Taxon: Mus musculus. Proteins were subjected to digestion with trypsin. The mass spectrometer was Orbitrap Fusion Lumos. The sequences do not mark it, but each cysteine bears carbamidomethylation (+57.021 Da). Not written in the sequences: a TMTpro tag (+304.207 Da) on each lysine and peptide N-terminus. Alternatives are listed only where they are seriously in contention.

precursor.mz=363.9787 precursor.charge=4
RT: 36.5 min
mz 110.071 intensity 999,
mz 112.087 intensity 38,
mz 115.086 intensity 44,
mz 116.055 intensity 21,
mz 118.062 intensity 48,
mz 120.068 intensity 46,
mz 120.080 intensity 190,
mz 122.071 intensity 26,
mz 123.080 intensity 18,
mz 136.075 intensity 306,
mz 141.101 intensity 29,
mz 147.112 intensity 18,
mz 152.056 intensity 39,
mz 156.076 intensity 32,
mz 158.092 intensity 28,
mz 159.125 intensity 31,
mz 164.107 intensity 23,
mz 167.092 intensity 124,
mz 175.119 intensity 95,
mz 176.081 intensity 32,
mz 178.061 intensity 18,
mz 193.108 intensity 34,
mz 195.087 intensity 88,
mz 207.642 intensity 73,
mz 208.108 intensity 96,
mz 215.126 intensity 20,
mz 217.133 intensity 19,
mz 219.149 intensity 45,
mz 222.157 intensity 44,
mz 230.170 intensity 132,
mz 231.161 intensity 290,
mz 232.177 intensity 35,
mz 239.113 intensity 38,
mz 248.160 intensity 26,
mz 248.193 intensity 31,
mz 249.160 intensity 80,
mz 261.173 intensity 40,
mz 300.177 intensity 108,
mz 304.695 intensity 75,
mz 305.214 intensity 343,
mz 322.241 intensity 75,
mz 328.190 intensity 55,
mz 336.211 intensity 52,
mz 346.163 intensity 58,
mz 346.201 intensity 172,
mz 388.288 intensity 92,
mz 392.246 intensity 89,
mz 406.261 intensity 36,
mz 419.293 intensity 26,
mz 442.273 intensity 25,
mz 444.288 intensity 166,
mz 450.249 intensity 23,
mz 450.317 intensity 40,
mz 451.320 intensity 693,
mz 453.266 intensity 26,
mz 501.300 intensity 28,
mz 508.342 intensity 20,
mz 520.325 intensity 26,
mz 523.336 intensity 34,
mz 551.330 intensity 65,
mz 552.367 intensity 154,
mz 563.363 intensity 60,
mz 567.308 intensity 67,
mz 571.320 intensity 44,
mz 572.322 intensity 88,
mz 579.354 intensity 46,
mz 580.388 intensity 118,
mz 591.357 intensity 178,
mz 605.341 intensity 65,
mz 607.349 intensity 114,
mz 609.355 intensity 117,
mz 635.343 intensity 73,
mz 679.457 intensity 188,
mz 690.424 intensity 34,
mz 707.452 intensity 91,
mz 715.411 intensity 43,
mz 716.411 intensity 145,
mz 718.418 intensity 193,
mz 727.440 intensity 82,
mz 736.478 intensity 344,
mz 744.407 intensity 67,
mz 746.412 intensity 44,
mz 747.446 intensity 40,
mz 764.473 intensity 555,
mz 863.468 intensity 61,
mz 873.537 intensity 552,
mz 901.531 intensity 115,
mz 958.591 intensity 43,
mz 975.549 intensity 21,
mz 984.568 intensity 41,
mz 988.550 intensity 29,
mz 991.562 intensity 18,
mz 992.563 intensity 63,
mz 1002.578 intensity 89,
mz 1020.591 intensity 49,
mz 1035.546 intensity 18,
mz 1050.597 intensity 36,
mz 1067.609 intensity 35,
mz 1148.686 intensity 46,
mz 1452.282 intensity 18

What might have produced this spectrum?
- RFVGHTK - very high

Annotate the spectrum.
110.071 → immonium H
112.087 → immonium R-NH3
120.080 → immonium F
167.092 → internal GH-CO
195.087 → internal GH
231.161 → b1^2+
239.113 → internal HT
304.695 → b2^2+
305.214 → whole tag
336.211 → y3-H2O^2+
451.320 → y1
552.367 → y2
580.388 → a2
591.357 → b2-NH3
679.457 → a3
690.424 → b3-NH3
707.452 → b3
736.478 → a4
747.446 → b4-NH3
764.473 → b4
873.537 → a5
901.531 → b5
975.549 → y6-NH3
984.568 → b6-H2O
1002.578 → b6

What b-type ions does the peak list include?
b1, b2, b3, b4, b5 and b6.